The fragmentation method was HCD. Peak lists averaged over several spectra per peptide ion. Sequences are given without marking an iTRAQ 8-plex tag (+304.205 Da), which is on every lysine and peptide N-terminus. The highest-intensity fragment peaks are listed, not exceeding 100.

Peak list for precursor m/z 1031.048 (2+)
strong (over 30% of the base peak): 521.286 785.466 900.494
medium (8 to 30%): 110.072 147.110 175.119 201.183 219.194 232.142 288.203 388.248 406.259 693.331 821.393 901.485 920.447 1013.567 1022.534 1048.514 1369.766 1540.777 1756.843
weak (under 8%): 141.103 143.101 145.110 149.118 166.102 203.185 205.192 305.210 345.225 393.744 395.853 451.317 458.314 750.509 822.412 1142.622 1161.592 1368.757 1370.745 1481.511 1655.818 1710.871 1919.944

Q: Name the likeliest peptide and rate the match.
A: TDGDQVQIN(deam)NVNILGR
Est. probability: 0.85
Lower-ranked matches: TDGDQVQINNVN(deam)ILGR (prob. 0.10)
The peaks do not settle the modification site.

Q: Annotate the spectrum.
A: 785.466 = y7+ | 900.494 = y8+ | 521.286 = b2+ | 1540.777 = y14+ | 693.331 = b4+ | 1022.534 = p-NH3++ | 175.119 = y1+ | 920.447 = b6+ | 821.393 = b5+ | 901.485 = y8+ isotope | 1048.514 = b7+ | 1013.567 = y9+ | 1369.766 = y12+ isotope | 232.142 = y2+ | 406.259 = b1+ | 305.210 = whole tag | 1655.818 = y15+ | 1368.757 = y12+ | 1161.592 = b8+ | 458.314 = y4+ | 345.225 = y3+

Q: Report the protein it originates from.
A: Putative acyl-CoA thioester hydrolase YbhC (ybhC, P46130), residues 235 to 250.

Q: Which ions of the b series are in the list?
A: b1, b2, b4, b5, b6, b7 and b8.

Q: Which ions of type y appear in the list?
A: y1, y2, y3, y4, y7, y8, y9, y12, y14 and y15.